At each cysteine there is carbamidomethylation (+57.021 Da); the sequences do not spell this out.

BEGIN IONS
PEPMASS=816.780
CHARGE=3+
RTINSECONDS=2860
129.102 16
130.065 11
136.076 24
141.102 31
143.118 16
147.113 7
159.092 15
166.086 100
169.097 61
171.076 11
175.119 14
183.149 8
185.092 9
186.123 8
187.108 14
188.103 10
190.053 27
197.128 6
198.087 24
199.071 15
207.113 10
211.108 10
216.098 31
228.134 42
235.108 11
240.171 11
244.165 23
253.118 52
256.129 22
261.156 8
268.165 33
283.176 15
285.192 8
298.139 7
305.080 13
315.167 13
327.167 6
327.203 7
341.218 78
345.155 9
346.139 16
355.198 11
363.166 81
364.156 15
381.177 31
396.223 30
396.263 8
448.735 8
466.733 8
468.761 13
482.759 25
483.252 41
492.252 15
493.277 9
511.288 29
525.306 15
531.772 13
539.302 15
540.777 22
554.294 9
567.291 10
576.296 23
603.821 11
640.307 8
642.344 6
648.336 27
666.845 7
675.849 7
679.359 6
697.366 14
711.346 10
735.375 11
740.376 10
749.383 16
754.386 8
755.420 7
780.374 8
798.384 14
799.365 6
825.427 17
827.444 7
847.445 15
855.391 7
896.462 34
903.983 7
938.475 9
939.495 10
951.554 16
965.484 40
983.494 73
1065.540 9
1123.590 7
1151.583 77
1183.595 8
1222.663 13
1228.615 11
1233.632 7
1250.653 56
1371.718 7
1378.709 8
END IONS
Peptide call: LRDKQWHLEGSFPVLATEPPK 0.99
PTMs: none
Monoisotopic mass: 2447.2961 Da
Intensity explained: 16%
Backbone bonds with an ion: 12 of 20
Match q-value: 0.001
Protein's organism: Homo sapiens
Order not fixed by the main ion series: L1-W6, G10-S11, P13-V14, T17-E18
Matched peaks:
341.218  y3
482.759  b7 2+
244.165  y2
129.102  y1-H2O
951.554  y9
749.383  b12 2+
539.302  b8 2+
847.445  b14 2+
159.092  imm W
603.821  b9 2+
740.376  b12-H2O 2+
939.495  b16 2+
675.849  b11 2+
1371.718  y13
827.444  b6
903.983  b15 2+
147.113  y1
666.845  b11-H2O 2+
755.420  y7
642.344  y6

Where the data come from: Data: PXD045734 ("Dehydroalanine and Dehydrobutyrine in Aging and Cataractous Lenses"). The sample originates from Homo sapiens. Digested with trypsin. Fragmentation by HCD; spectra measured on Q Exactive.